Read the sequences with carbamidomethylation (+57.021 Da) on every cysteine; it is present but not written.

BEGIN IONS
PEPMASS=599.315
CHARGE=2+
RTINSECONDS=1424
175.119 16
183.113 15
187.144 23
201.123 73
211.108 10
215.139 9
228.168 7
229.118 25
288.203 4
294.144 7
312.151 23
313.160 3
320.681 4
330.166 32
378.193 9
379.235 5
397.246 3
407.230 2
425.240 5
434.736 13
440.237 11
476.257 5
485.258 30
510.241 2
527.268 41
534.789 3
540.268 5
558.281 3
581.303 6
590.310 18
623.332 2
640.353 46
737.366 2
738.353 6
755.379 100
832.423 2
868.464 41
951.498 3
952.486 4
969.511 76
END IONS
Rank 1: EVTLDLSQHR
Confidence: 99%
Mods: none
Explained intensity: 89%
Bond coverage: 8 of 9
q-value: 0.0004
Protein's organism: Equus caballus
Precursor neutral mass: 1196.615 Da
Fragment matches: y1 = 175.119, internal TL-CO = 187.144, a2 = 201.123, b2-H2O = 211.108, internal TL = 215.139, b2 = 229.118, y5²⁺ = 320.681, b3 = 330.166, y6²⁺ = 378.193, b4-H2O = 425.240, y7²⁺ = 434.736, y3 = 440.237, y8-H2O²⁺ = 476.257, y8²⁺ = 485.258, y4-NH3 = 510.241, y4 = 527.268, y9²⁺ = 534.789, b5-H2O = 540.268, b5 = 558.281, p-H2O²⁺ = 590.310, y5-NH3 = 623.332, y5 = 640.353, y6-H2O = 737.366, y6-NH3 = 738.353, y6 = 755.379, y7 = 868.464, y8-H2O = 951.498, y8-NH3 = 952.486, y8 = 969.511

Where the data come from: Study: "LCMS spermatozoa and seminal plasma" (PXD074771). Source organism: Equus caballus. The sample: material: spermatozoa (semen pellet). Digestion was done with trypsin. MS/MS on Q Exactive HF, fragmentation by HCD.